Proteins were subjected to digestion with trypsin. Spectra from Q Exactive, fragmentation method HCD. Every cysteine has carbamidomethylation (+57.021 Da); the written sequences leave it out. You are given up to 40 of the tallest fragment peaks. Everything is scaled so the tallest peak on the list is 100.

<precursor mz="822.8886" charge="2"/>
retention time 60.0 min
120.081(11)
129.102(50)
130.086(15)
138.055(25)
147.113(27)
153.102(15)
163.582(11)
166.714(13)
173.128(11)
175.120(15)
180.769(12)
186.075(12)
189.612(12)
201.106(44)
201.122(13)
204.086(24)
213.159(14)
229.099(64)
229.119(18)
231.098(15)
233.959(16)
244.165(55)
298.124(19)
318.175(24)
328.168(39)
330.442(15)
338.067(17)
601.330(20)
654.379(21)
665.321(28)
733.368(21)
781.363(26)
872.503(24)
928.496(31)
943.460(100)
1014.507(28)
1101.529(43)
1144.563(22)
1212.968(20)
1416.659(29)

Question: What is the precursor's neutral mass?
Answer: 1643.763 Da, the result of (m/z minus 1.00728) times 2.

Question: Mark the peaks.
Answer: 175.120 y1, 601.330 y5, 943.460 y8, 1014.507 y9, 1101.529 y10, 665.321 y12^2+, 1416.659 y13, 229.119 b2, 781.363 b8-H2O, 201.122 a2

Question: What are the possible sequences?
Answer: EVSPMSAPNMPSIER
Probability: 99%
Alternative assignments: none close

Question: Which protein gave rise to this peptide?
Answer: Voltage-dependent R-type calcium channel subunit alpha-1E (Cacna1e, Q61290), residues 735 to 749.

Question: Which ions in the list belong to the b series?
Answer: b2.